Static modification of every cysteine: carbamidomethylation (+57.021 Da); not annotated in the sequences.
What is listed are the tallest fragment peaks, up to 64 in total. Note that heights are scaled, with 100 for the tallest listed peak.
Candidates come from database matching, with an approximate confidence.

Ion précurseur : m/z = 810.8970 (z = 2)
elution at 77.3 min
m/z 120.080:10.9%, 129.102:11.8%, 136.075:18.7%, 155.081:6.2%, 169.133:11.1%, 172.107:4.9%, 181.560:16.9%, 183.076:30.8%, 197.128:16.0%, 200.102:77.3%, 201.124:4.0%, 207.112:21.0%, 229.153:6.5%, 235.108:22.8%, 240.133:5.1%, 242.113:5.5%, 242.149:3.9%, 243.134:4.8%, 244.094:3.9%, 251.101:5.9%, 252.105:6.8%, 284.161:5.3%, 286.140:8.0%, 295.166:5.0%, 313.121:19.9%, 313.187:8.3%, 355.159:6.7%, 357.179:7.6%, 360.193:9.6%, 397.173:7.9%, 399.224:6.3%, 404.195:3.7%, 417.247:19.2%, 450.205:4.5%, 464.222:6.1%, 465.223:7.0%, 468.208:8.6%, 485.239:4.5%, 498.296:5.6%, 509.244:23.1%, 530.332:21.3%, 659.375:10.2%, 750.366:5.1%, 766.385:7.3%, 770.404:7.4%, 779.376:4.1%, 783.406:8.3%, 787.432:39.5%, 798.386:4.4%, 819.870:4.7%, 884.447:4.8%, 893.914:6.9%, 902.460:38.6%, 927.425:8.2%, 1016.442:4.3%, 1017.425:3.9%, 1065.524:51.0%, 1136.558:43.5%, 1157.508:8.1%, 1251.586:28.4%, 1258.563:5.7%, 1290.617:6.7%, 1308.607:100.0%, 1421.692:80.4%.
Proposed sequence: AQLGDAYDQEIREL
Estimated confidence: 99%
Elemental formula: C69H109N19O26
Theoretical neutral mass: 1619.7791 Da
Precursor mass error: +0.2 ppm
Bonds covered: 10 of 13
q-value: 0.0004
From protein: Neurofilament medium polypeptide (NEFM, P07197)
Species: Homo sapiens
Neutral mass: 1619.779 Da
Cleavage: one end was not made by the enzyme
Identified fragments:
m/z 120.080:10.9% = unassigned, 129.102:11.8% = unassigned, 136.075:18.7% = imm(Y), 155.081:6.2% = unassigned, 169.133:11.1% = unassigned, 172.107:4.9% = a2, 181.560:16.9% = unassigned, 183.076:30.8% = b2-NH3, 197.128:16.0% = unassigned, 200.102:77.3% = b2, 201.124:4.0% = unassigned, 207.112:21.0% = int. AY-CO, 229.153:6.5% = unassigned, 235.108:22.8% = int. AY, 240.133:5.1% = unassigned, 242.113:5.5% = unassigned, 242.149:3.9% = int. QL, 243.134:4.8% = y2-H2O, 244.094:3.9% = int. DQ, 251.101:5.9% = unassigned, 252.105:6.8% = unassigned, 284.161:5.3% = unassigned, 286.140:8.0% = int. LGD, 295.166:5.0% = unassigned, 313.121:19.9% = unassigned, 313.187:8.3% = b3, 355.159:6.7% = unassigned, 357.179:7.6% = int. LGDA, 360.193:9.6% = unassigned, 397.173:7.9% = unassigned, 399.224:6.3% = unassigned, 404.195:3.7% = unassigned, 417.247:19.2% = y3, 450.205:4.5% = unassigned, 464.222:6.1% = unassigned, 465.223:7.0% = unassigned, 468.208:8.6% = b5-NH3, 485.239:4.5% = b5, 498.296:5.6% = unassigned, 509.244:23.1% = unassigned, 530.332:21.3% = y4, 659.375:10.2% = y5, 750.366:5.1% = unassigned, 766.385:7.3% = unassigned, 770.404:7.4% = y6-NH3, 779.376:4.1% = unassigned, 783.406:8.3% = unassigned, 787.432:39.5% = y6, 798.386:4.4% = unassigned, 819.870:4.7% = unassigned, 884.447:4.8% = y7-H2O, 893.914:6.9% = unassigned, 902.460:38.6% = y7, 927.425:8.2% = unassigned, 1016.442:4.3% = unassigned, 1017.425:3.9% = unassigned, 1065.524:51.0% = y8, 1136.558:43.5% = y9, 1157.508:8.1% = unassigned, 1251.586:28.4% = y10, 1258.563:5.7% = unassigned, 1290.617:6.7% = unassigned, 1308.607:100.0% = y11, 1421.692:80.4% = y12.

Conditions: Organism: Homo sapiens. Protease for the digest: chymotrypsin. MS instrument: Orbitrap Eclipse | fragmentation: HCD.